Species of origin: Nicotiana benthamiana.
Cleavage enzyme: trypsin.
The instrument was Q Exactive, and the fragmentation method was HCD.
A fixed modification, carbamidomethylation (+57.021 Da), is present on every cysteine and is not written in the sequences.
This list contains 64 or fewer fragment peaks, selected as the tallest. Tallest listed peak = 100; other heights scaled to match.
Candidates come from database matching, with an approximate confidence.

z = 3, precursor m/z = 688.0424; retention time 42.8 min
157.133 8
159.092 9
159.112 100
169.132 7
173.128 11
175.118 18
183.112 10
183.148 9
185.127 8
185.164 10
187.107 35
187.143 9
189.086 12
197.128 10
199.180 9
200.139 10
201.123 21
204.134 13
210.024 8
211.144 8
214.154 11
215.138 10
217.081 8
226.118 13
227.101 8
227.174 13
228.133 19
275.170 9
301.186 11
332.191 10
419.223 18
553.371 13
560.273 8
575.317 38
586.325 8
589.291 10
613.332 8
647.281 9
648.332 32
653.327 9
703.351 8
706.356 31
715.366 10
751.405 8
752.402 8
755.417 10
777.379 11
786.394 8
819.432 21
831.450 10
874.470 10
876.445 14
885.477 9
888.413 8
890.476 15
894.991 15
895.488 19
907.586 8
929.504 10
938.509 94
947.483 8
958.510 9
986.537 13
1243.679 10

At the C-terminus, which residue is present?
Lysine (K)

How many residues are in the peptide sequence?
It has 22 residues.

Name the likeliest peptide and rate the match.
SVSGAFRPGVLTALMGVSGAGK
Estimated confidence: 0.99

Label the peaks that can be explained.
int. AL-CO 157.133; a(2) 159.112; int. AL 185.127; b(2) 187.107; int. LT-CO 187.143; int. LT-H2O 197.128; y(2) 204.134; int. LT 215.138; y(3) 275.170; y(4) 332.191; y(5) 419.223; y(7) 575.317; b(13)-H2O++ 613.332; y(8) 706.356; y(9) 819.432; b(19)-H2O++ 885.477; y(10) 890.476; y(19)++ 894.991; y(19)++ isotope 895.488; y(20)-H2O++ 929.504; y(20)++ 938.509; b(10) 958.510; b(13) 1243.679

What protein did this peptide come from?
Pleiotropic drug resistance protein 1 (LOC104245578, A0A1U7Y5V8, Nicotiana sylvestris), residues 869 to 890 (not unique: other genes encoding it, 3).

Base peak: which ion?
m/z 159.112 = a(2); the first 2 residues (SV), charge 1+, minus CO.

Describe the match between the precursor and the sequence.
Taking 688.0420 as the calculated m/z, the error equals +0.6 ppm.

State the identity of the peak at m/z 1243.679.
For m/z 1243.679, the assignment is b(13): the first 13 residues (SVSGAFRPGVLTA), charge 1+.